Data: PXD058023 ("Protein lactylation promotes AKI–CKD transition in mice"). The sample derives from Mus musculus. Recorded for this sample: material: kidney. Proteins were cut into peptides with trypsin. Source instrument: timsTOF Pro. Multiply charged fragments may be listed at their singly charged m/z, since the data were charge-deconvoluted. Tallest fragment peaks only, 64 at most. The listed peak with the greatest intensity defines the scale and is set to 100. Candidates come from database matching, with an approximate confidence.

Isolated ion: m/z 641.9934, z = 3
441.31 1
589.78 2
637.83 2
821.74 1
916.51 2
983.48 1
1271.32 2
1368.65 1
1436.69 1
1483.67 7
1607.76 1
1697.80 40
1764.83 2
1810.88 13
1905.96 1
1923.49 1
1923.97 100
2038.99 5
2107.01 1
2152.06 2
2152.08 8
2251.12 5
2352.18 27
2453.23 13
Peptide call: IIK[hydroxyisobutyryl]DGEQHEDLNEVAK
Probability correct: 40%
Observed mass: 1922.958 Da
Annotated peaks: 441.31 b3 | 1368.65 y12 | 1483.67 y13 | 1607.76 b13 | 1697.80 y14 | 1810.88 y15 | 1923.97 precursor